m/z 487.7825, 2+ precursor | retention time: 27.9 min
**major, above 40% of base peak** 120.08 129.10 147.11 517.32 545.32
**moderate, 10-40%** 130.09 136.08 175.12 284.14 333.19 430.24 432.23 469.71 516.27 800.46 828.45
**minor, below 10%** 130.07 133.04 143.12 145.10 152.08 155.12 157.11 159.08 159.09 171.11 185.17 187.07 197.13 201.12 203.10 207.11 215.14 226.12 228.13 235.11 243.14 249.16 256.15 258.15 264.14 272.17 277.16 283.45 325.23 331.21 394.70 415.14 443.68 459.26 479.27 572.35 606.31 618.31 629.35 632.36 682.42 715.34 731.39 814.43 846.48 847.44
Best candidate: RFQIPWK [more likely than not]
Measured neutral mass: 973.550 Da
Ions assigned: 545.32 is b4 | 129.10 is y1-H2O | 517.32 is a4 | 147.11 is y1 | 120.08 is Imm-F | 130.09 is y1-NH3 | 432.23 is b3 | 800.46 is a6 | 430.24 is y3 | 828.45 is b6 | 284.14 is int PW | 333.19 is y2 | 479.27 is prec-NH3^2 | 256.15 is int PW-CO | 159.09 is Imm-W

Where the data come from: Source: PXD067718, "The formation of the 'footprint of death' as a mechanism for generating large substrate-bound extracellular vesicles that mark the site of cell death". The sample was taken from Homo sapiens. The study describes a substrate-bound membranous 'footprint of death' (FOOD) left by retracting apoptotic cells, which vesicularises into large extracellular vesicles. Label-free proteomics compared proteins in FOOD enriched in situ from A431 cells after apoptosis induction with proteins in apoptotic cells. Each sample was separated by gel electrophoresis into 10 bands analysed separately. Enzyme: trypsin. Note that the data were acquired on Orbitrap Eclipse with HCD fragmentation.